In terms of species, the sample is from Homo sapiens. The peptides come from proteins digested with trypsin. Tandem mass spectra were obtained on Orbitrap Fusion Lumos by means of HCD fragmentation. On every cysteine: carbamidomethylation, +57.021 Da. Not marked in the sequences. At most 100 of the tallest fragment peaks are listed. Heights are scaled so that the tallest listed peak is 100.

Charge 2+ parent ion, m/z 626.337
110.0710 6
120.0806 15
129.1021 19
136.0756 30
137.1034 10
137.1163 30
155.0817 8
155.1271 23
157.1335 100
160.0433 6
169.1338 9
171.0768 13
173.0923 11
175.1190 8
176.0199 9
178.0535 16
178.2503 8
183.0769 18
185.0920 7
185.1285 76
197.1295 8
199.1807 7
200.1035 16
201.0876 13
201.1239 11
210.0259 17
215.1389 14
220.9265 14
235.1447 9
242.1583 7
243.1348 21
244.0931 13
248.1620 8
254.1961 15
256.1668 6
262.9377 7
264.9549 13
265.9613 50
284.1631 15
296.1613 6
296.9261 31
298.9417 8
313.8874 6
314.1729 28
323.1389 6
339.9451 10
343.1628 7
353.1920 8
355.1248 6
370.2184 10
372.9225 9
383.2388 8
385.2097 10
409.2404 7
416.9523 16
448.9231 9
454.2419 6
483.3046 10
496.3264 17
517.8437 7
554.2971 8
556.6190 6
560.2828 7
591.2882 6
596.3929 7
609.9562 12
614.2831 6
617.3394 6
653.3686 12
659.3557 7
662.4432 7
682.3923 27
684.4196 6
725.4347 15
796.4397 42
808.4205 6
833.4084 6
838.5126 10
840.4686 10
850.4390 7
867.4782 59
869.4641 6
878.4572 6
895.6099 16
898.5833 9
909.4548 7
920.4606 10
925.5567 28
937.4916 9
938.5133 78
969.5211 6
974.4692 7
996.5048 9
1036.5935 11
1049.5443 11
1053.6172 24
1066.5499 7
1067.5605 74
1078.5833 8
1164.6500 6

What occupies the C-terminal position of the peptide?
Lysine, i.e. K.

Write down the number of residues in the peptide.
The peptide is 12 residues long.

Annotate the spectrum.
a_2 157.13, y_9 938.51, b_2 185.13, y_10 1067.56, y_8 867.48, y_7 796.44, y_1-H2O 137.12, b_3 314.17, y_6 682.39, y_1 155.13, y_4 496.33, y_2 254.20, y_10-H2O 1049.54, b_4 385.21, y_3 383.24, y_8-NH3 850.44, b_3-H2O 296.16, prec-H2O²⁺ 617.34

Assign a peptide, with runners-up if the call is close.
ALEAANGELEVK[Label:13C(6)15N(2)] (confidence 0.99)

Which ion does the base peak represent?
The signal at m/z 157.1335 is annotated a_2: the first 2 residues (AL), charge 1+, minus CO.

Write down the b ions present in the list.
b2, b3 and b4.